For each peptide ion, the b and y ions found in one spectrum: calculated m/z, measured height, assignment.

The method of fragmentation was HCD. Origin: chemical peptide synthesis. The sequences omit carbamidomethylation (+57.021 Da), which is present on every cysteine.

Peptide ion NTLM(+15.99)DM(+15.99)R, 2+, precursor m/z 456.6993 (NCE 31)
picco 175.119: 16.8 = y1+
picco 216.098: 70.7 = b2+
picco 292.612: 3.6 = y4++
picco 322.154: 66.3 = y2+
picco 329.182: 9.8 = b3+
picco 349.154: 17.6 = y5++
picco 399.678: 10.1 = y6++
picco 437.181: 45.1 = y3+
picco 476.217: 1.8 = b4+
picco 584.217: 100.0 = y4+
picco 591.244: 0.6 = b5+
picco 697.301: 77.2 = y5+
picco 798.348: 10.5 = y6+

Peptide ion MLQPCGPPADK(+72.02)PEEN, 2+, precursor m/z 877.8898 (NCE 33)
picco 133.061: 14.1 = y1+
picco 245.132: 14.3 = b2+
picco 262.103: 17.1 = y2+
picco 373.190: 21.0 = b3+
picco 391.146: 4.1 = y3+
picco 488.199: 100.0 = y4+
picco 688.315: 14.9 = y5+
picco 971.432: 5.7 = y8+
picco 1068.484: 17.6 = y9+
picco 1125.506: 5.2 = y10+

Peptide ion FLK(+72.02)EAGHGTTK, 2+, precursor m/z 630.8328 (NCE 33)
picco 147.113: 9.2 = y1+
picco 248.160: 9.5 = y2+
picco 261.160: 16.1 = b2+
picco 349.208: 5.4 = y3+
picco 406.230: 20.0 = y4+
picco 461.276: 30.2 = b3+
picco 500.757: 52.1 = y9++
picco 543.289: 11.2 = y5+
picco 557.299: 22.3 = y10++
picco 590.318: 3.8 = b4+
picco 600.310: 23.6 = y6+
picco 671.347: 50.7 = y7+
picco 800.390: 75.4 = y8+
picco 855.436: 3.5 = b7+
picco 912.457: 3.8 = b8+
picco 1000.506: 100.0 = y9+
picco 1013.505: 2.9 = b9+
picco 1113.590: 8.5 = y10+
picco 1114.553: 4.5 = b10+

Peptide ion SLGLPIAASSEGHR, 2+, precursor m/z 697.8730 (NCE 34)
picco 175.119: 34.0 = y1+
picco 201.123: 22.1 = b2+
picco 258.145: 49.6 = b3+
picco 312.178: 29.6 = y2+
picco 371.229: 4.1 = b4+
picco 407.694: 2.1 = y8++
picco 468.282: 1.9 = b5+
picco 498.242: 2.2 = y4+
picco 512.762: 20.2 = y10++
picco 585.274: 4.2 = y5+
picco 672.306: 10.3 = y6+
picco 743.343: 14.1 = y7+
picco 814.380: 28.6 = y8+
picco 927.464: 7.3 = y9+
picco 1024.517: 100.0 = y10+
picco 1194.623: 6.6 = y12+

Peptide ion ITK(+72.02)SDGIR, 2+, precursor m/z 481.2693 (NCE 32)
picco 175.119: 23.8 = y1+
picco 215.139: 29.2 = b2+
picco 288.203: 1.3 = y2+
picco 309.161: 0.1 = b5++
picco 345.224: 43.8 = y3+
picco 374.203: 24.7 = y6++
picco 394.213: 1.7 = b7++
picco 415.255: 2.9 = b3+
picco 424.727: 50.0 = y7++
picco 460.251: 17.0 = y4+
picco 502.287: 2.2 = b4+
picco 547.283: 93.7 = y5+
picco 747.400: 100.0 = y6+
picco 848.447: 83.2 = y7+

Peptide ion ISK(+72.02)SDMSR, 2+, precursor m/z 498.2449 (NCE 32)
picco 175.119: 11.0 = y1+
picco 201.123: 21.3 = b2+
picco 262.151: 6.3 = y2+
picco 393.191: 22.9 = y3+
picco 398.187: 19.6 = y6++
picco 401.239: 3.3 = b3+
picco 441.703: 21.2 = y7++
picco 488.271: 0.8 = b4+
picco 508.218: 22.9 = y4+
picco 595.250: 100.0 = y5+
picco 603.298: 0.7 = b5+
picco 795.367: 53.7 = y6+
picco 882.399: 97.0 = y7+

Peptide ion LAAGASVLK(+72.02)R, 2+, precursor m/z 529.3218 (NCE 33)
picco 175.119: 18.1 = y1+
picco 185.128: 60.2 = b2+
picco 256.166: 5.9 = b3+
picco 313.187: 6.1 = b4+
picco 337.713: 1.3 = y5++
picco 373.232: 1.3 = y6++
picco 375.235: 8.2 = y2+
picco 384.224: 1.3 = b5+
picco 401.743: 1.0 = y7++
picco 437.261: 1.2 = y8++
picco 488.319: 27.9 = y3+
picco 587.388: 19.0 = y4+
picco 674.420: 61.7 = y5+
picco 745.457: 21.7 = y6+
picco 802.478: 69.6 = y7+
picco 873.515: 100.0 = y8+
picco 944.552: 30.8 = y9+

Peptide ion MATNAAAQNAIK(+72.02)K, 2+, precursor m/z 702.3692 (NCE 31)
picco 147.113: 45.1 = y1+
picco 203.085: 54.4 = b2+
picco 304.133: 23.7 = b3+
picco 347.229: 100.0 = y2+
picco 418.175: 5.5 = b4+
picco 458.267: 2.3 = y8++
picco 460.313: 30.0 = y3+
picco 489.213: 18.5 = b5+
picco 493.785: 2.9 = y9++
picco 531.350: 20.9 = y4+
picco 550.807: 0.7 = y10++
picco 560.250: 13.2 = b6+
picco 629.316: 0.4 = b12++
picco 631.287: 9.4 = b7+
picco 645.393: 29.8 = y5+
picco 759.345: 1.1 = b8+
picco 773.452: 26.2 = y6+
picco 844.489: 72.4 = y7+
picco 873.388: 1.5 = b9+
picco 915.526: 96.2 = y8+
picco 944.425: 4.8 = b10+
picco 986.563: 44.4 = y9+
picco 1100.606: 24.0 = y10+
picco 1201.654: 17.3 = y11+
picco 1272.691: 5.3 = y12+

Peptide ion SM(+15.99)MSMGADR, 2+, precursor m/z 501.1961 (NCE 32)
picco 175.119: 41.4 = y1+
picco 235.075: 58.3 = b2+
picco 275.126: 1.6 = y5++
picco 290.146: 2.5 = y2+
picco 361.183: 4.9 = y3+
picco 366.115: 6.9 = b3+
picco 418.204: 25.7 = y4+
picco 453.147: 2.9 = b4+
picco 457.680: 2.1 = y8++
picco 549.245: 25.4 = y5+
picco 636.277: 56.2 = y6+
picco 641.209: 0.1 = b6+
picco 767.317: 100.0 = y7+

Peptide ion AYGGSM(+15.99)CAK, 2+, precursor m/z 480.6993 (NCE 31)
picco 147.113: 19.3 = y1+
picco 218.150: 10.7 = y2+
picco 235.108: 100.0 = b2+
picco 292.129: 13.4 = b3+
picco 306.628: 4.9 = y5++
picco 335.138: 8.5 = y6++
picco 349.151: 2.0 = b4+
picco 363.649: 9.8 = y7++
picco 378.181: 1.1 = y3+
picco 436.183: 3.9 = b5+
picco 583.218: 0.4 = b6+
picco 669.269: 22.1 = y6+
picco 726.291: 61.6 = y7+

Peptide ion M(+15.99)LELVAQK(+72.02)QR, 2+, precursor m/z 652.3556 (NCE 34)
picco 175.119: 100.0 = y1+
picco 261.127: 24.7 = b2+
picco 303.178: 8.7 = y2+
picco 390.169: 25.7 = b3+
picco 401.233: 36.0 = y6++
picco 503.253: 6.3 = b4+
picco 503.294: 9.9 = y3+
picco 631.352: 14.0 = y4+
picco 702.389: 42.5 = y5+
picco 801.458: 29.5 = y6+
picco 914.542: 25.1 = y7+
picco 1043.584: 32.0 = y8+

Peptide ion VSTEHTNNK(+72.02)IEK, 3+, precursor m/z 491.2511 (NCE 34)
picco 147.113: 50.2 = y1+
picco 187.108: 23.8 = b2+
picco 276.155: 42.7 = y2+
picco 389.239: 21.4 = y3+
picco 528.278: 72.3 = y8++
picco 554.257: 3.4 = b5+
picco 589.356: 12.1 = y4+
picco 592.799: 15.8 = y9++
picco 643.323: 25.8 = y10++
picco 655.305: 3.2 = b6+
picco 686.839: 100.0 = y11++
picco 703.398: 15.1 = y5+
picco 817.441: 36.0 = y6+
picco 918.489: 83.7 = y7+
picco 1055.548: 29.2 = y8+
picco 1184.591: 6.5 = y9+